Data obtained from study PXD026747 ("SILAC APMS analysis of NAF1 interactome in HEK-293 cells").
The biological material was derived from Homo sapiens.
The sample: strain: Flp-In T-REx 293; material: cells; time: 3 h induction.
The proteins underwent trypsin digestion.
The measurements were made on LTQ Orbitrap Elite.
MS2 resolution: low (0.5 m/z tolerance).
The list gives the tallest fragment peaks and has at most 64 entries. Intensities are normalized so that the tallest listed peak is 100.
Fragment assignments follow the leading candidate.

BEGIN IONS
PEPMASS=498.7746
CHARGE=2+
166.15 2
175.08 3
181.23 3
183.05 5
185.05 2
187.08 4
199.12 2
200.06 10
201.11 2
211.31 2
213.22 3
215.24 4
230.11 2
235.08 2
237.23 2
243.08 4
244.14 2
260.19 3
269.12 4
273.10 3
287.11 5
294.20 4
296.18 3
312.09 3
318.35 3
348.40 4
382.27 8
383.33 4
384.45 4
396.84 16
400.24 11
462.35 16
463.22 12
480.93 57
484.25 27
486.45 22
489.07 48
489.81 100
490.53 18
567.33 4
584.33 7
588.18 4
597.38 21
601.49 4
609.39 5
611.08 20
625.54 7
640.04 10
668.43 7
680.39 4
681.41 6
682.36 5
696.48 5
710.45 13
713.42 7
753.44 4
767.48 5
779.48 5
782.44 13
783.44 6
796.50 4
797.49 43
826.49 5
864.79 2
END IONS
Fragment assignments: precursor-H2O++ = 489.81 | y7 = 797.49 | y4 = 484.25 | y5 = 597.38 | y6 = 710.45 | b4 = 400.24 | b2 = 200.06 | b4-H2O = 382.27 | b3 = 287.11 | b2-NH3 = 183.05 | y7-H2O = 779.48 | b3-H2O = 269.12 | y1 = 181.23 | y2 = 296.18
Potential peptides: {"AQSLLSTDR[Label:13C(6)]": "near certain, 99%"}
Modified residues: a heavy SILAC label on R9
Elemental formula: C34[13C]6H71N13O16
Theoretical neutral mass: 995.5343 Da
Explained intensity: 40%
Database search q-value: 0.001
Protein: 26S proteasome non-ATPase regulatory subunit 11 (PSMD11, O00231)
Position in protein: 12-20
Protein's organism: Homo sapiens
Observed mass: 995.535 Da